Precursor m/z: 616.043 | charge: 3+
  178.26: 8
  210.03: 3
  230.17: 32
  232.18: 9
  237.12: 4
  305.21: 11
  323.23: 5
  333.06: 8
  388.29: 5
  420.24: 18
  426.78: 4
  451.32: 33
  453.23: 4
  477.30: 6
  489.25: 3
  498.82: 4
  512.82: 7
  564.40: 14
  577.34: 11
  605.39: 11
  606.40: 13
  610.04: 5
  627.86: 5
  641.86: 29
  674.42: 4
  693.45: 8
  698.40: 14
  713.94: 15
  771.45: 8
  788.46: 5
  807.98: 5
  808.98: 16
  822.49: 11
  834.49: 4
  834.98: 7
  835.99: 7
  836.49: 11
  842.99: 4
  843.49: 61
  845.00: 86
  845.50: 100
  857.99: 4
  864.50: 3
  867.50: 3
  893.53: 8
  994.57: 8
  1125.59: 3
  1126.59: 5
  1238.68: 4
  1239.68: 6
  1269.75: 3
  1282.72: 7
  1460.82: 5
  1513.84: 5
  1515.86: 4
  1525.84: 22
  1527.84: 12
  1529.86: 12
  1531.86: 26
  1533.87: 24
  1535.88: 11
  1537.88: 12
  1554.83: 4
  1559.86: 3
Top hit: [TMTpro]-DK[TMTpro]TAEEIK[TMTpro] (high)
PTMs: a TMTpro tag on the N-terminus, a TMTpro tag on K2 and a TMTpro tag on K8
Elemental formula: C63[13C]21H143N13[15N]6O25
Monoisotopic mass: 1845.1029 Da
Share of listed intensity explained: 27%
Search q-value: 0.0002
Order not fixed by the main ion series: none
Annotated peaks: 451.32 = y1, 641.86 = b6^2+, 420.24 = b1, 713.94 = y7^2+, 698.40 = b7^2+, 564.40 = y2, 305.21 = tag ion, 577.34 = b5^2+, 605.39 = internal K[TMTpro]TA, 822.49 = y4, 693.45 = y3, 893.53 = y5, 994.57 = y6, 512.82 = b4^2+, 1282.72 = b6, 477.30 = b3^2+, 610.04 = precursor-H2O^3+, 426.78 = b2^2+

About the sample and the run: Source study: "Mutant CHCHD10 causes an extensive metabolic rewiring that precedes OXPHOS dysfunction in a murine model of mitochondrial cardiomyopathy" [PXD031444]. The sample under study is from Mus musculus. Recorded for this sample: material: heart. The enzyme used for digestion was trypsin. The instrument was Orbitrap Fusion Lumos, and the fragmentation method was HCD.